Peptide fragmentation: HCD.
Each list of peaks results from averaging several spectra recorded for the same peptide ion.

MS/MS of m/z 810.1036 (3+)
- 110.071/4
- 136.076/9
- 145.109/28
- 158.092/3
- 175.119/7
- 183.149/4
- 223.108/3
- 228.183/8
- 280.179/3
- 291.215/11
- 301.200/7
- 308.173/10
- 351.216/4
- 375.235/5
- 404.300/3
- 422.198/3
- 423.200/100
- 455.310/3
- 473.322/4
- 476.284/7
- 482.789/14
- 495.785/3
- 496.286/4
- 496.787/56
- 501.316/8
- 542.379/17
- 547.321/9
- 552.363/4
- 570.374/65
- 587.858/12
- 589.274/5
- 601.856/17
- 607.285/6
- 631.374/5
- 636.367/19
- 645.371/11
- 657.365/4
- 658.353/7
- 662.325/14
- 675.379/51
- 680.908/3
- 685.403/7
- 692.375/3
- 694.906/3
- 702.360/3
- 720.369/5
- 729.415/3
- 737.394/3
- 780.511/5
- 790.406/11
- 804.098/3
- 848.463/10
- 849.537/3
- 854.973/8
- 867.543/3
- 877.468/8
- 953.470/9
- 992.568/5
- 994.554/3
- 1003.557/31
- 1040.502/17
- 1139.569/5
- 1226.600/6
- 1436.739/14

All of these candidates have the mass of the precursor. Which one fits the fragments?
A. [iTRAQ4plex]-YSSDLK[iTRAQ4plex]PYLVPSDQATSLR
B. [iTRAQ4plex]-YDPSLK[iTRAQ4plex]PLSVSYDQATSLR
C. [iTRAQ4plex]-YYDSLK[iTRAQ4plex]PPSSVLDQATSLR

Answer B: [iTRAQ4plex]-YDPSLK[iTRAQ4plex]PLSVSYDQATSLR. The counts of b and y ions that match are 8 for A, 23 for B and 8 for C.

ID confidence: near certain
Marked peaks:
175.119	y1 +R
375.235	y3 +SL
476.284	y4 +T
547.321	y5 +A
675.379	y6 +Q
790.406	y7 +D
953.470	y8 +Y
1040.502	y9 +S
1139.569	y10 +V
1226.600	y11 +S
1436.739	y13 +PL
854.973	y14²⁺ +K[iTRAQ4plex]
1003.557	y17²⁺ +PSL
308.173	b1 +[iTRAQ4plex]-Y
423.200	b2 +D
607.285	b4 +PS
720.369	b5 +L
992.568	b6 +K[iTRAQ4plex]
496.787	b6²⁺
601.856	b8²⁺ +PL
645.371	b9²⁺ +S
694.906	b10²⁺ +V
877.468	b13²⁺ +SYD
158.092	y1-NH3
657.365	y6-H2O
658.353	y6-NH3
994.554	y17-H2O²⁺
589.274	b4-H2O
702.360	b5-H2O
636.367	b9-H2O²⁺
729.415	b11-H2O²⁺
280.179	a1
692.375	a5
804.098	p-H2O³⁺
455.310	SLK[iTRAQ4plex]-H2O internal
473.322	SLK[iTRAQ4plex] internal
570.374	PSLK[iTRAQ4plex] internal
780.511	PSLK[iTRAQ4plex]PL internal
136.076	imm Y
145.109	cleaved tag